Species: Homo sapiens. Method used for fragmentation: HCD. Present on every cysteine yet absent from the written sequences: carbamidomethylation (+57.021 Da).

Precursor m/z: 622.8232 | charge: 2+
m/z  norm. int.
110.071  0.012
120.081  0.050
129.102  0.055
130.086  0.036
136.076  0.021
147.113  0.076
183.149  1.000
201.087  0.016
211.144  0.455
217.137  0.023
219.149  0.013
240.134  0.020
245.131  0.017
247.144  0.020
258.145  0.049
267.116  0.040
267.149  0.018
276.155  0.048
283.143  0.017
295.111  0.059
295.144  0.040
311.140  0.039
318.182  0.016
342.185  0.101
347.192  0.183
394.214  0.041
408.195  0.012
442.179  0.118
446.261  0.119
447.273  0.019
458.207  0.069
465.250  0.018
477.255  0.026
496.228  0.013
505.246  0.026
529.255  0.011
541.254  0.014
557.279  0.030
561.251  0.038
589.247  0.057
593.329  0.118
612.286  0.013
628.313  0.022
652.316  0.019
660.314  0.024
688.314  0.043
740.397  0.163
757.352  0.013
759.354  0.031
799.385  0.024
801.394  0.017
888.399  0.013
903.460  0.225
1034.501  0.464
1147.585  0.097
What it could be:
1) PIMYFFVAEK | secure, 99%
Error: +0.6 ppm
Intensity explained: 93%
Taxon: Homo sapiens
Measured neutral mass: 1243.632 Da
Interpreted peaks: 120.081 immonium F | 129.102 y1-H2O | 130.086 y1-NH3 | 136.076 immonium Y | 147.113 y1 | 183.149 a2 | 201.087 internal-AE | 211.144 b2 | 217.137 internal-IM-CO | 219.149 internal-FV-CO | 245.131 internal-IM | 247.144 internal-FV | 258.145 y2-H2O | 267.116 internal-MY-CO | 267.149 internal-FF-CO | 276.155 y2 | 283.143 internal-YF-CO | 295.111 internal-MY | 295.144 internal-FF | 311.140 internal-YF | 318.182 internal-FVA | 342.185 b3 | 347.192 y3 | 394.214 internal-FFV | 408.195 internal-IMY | 442.179 internal-MYF | 446.261 y4 | 458.207 internal-YFF | 465.250 internal-FFVA | 477.255 a4 | 505.246 b4 | 557.279 internal-YFFV | 589.247 internal-MYFF | 593.329 y5 | 652.316 b5 | 740.397 y6 | 799.385 b6 | 903.460 y7 | 1034.501 y8 | 1147.585 y9